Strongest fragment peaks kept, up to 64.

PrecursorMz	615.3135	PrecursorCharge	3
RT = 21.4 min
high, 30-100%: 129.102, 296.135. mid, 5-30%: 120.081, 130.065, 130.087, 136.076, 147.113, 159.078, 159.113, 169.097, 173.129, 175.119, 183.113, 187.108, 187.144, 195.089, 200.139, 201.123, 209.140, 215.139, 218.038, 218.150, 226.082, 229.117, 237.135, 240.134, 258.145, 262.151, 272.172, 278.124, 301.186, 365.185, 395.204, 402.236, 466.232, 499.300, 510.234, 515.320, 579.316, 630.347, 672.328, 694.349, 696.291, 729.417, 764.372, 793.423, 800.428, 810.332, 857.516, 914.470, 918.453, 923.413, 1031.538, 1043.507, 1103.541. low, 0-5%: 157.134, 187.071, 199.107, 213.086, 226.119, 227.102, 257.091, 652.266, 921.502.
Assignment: TGHVDGENLKVDLTM[Oxidation]AK (confident)
PTMs: oxidation on M15
Formula: C77H130N22O28S
Error: +2.2 ppm
Bonds covered: 14 of 16
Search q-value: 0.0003
Measured neutral mass: 1842.919 Da
Order not shown by the fragments: T1-G2, G6-E7
Matched peaks: 129.102 is y1-H2O+, 296.135 is b3+, 729.417 is y7-CH4SO+, 630.347 is y11-H2O++, 147.113 is y1+, 201.123 is y2-NH3+, 793.423 is y7+, 130.087 is y1-NH3+, 810.332 is b8+, 218.150 is y2+, 694.349 is y6+, 395.204 is b4+, 696.291 is b7+, 278.124 is b3-H2O+, 515.320 is y5-CH4SO+, 510.234 is b5+, 301.186 is y3-CH4SO+, 579.316 is y5+, 200.139 is y2-H2O+, 365.185 is y3+, 159.078 is b2+, 466.232 is y4+, 923.413 is b9+, 402.236 is y4-CH4SO+, 921.502 is y8+

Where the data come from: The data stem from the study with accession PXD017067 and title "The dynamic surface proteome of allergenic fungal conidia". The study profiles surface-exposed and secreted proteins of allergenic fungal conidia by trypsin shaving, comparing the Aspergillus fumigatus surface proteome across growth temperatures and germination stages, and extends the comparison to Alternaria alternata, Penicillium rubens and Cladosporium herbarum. Digestion of the proteins employed trypsin. Data acquired on Q Exactive.